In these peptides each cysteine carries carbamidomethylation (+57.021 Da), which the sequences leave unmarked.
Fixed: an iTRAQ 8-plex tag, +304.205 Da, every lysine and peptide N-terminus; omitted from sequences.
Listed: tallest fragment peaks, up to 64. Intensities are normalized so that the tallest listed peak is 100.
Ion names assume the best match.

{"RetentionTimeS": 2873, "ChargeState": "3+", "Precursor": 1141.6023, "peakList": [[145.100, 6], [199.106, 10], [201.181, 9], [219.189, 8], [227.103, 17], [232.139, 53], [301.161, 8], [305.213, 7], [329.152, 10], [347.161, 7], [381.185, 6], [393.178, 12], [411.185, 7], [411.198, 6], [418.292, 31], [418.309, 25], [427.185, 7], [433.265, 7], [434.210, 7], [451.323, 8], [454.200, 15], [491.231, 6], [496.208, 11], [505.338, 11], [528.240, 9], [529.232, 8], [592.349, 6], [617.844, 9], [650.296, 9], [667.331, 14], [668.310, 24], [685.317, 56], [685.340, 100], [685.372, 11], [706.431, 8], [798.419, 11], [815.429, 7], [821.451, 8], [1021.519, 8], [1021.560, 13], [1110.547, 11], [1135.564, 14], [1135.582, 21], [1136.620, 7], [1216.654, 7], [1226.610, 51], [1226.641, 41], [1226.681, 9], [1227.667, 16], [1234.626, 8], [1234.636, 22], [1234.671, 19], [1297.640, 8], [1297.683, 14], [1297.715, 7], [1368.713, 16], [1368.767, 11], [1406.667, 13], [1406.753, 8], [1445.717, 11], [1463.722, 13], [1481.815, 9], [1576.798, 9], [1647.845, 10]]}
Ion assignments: y2 +GR = 232.139; y3 +N[Deamidated] = 347.161; y7 = 685.317; y8 +I = 798.419; y12 = 1226.610; y13 +A = 1297.640; b1 +I = 418.292; b2 +S = 505.338; b3 +S = 592.349; b7 = 1021.519; b8 +N = 1135.564; b9 +V = 1234.636; b11 +GD = 1406.667; b12 +G = 1463.722; b13 +L = 1576.798; b14 +A = 1647.845; y7-NH3 = 668.310; y23-H2O++ = 1135.582; b12-H2O = 1445.717; intact tag = 305.213
Possible identities: {"ISSNNSNNVGDGLAFFIAAPETTIPPGSN[Deamidated]GR": "98%"}
PTMs: deamidation on N29 | Monoisotopic mass: 3421.7057 Da | Error: +23.2 ppm | Bond coverage: 16 of 30 | Precursor neutral mass: 3421.785 Da

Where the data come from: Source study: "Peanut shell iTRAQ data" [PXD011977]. Source organism: Arachis hypogaea. The sample: run type: fraction series; material: shell; extract: high-pH reversed-phase peptide fraction; itraq channels: mixed treatment conditions. Proteins were subjected to digestion with trypsin. The data come from TripleTOF 5600.